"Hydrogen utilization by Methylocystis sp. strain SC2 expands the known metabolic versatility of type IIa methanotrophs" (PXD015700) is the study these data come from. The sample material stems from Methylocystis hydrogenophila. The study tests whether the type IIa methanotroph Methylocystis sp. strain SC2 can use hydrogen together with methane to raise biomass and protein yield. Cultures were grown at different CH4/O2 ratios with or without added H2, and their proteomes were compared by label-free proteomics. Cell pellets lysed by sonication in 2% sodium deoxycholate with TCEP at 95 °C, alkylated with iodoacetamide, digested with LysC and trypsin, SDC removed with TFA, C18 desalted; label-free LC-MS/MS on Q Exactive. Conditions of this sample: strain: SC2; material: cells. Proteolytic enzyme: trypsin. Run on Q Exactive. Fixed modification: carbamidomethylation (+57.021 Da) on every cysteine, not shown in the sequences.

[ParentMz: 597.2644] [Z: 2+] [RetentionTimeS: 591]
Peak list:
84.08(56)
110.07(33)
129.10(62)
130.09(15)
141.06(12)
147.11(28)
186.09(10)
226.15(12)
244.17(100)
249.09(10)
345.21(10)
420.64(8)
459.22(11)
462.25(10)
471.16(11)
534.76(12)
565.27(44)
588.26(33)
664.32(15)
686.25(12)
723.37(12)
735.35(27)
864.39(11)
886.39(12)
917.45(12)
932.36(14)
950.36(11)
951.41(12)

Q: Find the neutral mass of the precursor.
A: In daltons, 1192.514, from (m/z − 1.00728) × 2.

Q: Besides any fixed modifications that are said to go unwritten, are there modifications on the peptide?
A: Yes, list oxidation on M1.

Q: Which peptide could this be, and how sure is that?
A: M[+15.9949]EGHSQYTPK (99%)

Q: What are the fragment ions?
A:
m/z 84.08: immonium K-NH3
m/z 110.07: immonium H
m/z 129.10: y1-H2O
m/z 130.09: y1-NH3
m/z 147.11: y1
m/z 226.15: y2-H2O
m/z 244.17: y2
m/z 249.09: a2
m/z 345.21: y3
m/z 459.22: y8^2
m/z 471.16: b4
m/z 565.27: parent-CH4SO^2
m/z 588.26: parent-H2O^2
m/z 686.25: b6
m/z 723.37: y6
m/z 917.45: y8
m/z 932.36: b8-H2O
m/z 950.36: b8

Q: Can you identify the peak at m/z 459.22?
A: At m/z 459.22 the ion is y8^2, which denotes the last 8 residues (GHSQYTPK), charge 2+.

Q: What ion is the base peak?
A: m/z 244.17 corresponds to y2, i.e. the last 2 residues (PK), charge 1+.